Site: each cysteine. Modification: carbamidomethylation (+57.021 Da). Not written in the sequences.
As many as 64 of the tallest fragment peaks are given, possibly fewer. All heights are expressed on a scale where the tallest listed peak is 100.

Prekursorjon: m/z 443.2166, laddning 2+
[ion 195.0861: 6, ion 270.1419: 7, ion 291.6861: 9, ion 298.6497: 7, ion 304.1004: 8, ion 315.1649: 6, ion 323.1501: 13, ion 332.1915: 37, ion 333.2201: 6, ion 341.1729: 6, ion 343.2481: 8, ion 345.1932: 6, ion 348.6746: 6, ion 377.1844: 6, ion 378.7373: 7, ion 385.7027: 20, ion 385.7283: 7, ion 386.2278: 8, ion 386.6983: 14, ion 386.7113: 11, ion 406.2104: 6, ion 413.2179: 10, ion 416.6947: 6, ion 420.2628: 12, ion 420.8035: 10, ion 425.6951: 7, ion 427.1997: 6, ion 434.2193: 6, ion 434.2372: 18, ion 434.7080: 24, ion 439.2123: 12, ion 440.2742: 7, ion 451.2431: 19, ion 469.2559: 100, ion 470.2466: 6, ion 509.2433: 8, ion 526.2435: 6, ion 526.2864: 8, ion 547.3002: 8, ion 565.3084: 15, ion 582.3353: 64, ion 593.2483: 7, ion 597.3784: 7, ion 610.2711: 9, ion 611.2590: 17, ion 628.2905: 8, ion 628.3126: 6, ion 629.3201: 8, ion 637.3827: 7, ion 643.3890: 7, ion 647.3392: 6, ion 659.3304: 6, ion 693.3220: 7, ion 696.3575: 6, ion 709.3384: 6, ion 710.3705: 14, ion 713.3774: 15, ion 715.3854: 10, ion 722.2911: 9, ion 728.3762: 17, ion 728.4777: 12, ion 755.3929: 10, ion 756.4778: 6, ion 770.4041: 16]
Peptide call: N[+0.9840]GMLHGQK
Probability correct: 99%
Modifications: deamidation on N1
Elemental formula: C36H60N12O12S
Share of listed intensity explained: 52%
Bond coverage: 6 of 7
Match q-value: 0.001
Observed mass: 884.419 Da
Residues whose order the peaks leave open: Q7-K8
Peak identities: 469.2559 -> y4, 582.3353 -> y5, 332.1915 -> y3, 434.7080 -> parent-NH3 2+, 385.7027 -> y7 2+, 451.2431 -> y4-H2O, 611.2590 -> b6, 770.4041 -> y7, 713.3774 -> y6, 565.3084 -> y5-NH3, 439.2123 -> internal GMLH, 722.2911 -> b7-NH3, 304.1004 -> b3, 593.2483 -> b6-H2O, 434.2193 -> parent-H2O 2+, 315.1649 -> y3-NH3, 195.0861 -> internal HG, 348.6746 -> y6-NH3 2+, 696.3575 -> y6-NH3, 377.1844 -> y7-NH3 2+

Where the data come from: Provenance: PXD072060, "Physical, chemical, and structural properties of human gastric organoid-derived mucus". The study covers Homo sapiens and Sus scrofa domesticus. The sample: material: bioengineered gastric mucus (organoid air-liquid interface monolayer); strain: gastric organoid. Proteolysis was carried out with trypsin. MS/MS acquired on Bruker Daltonics timsTOF series.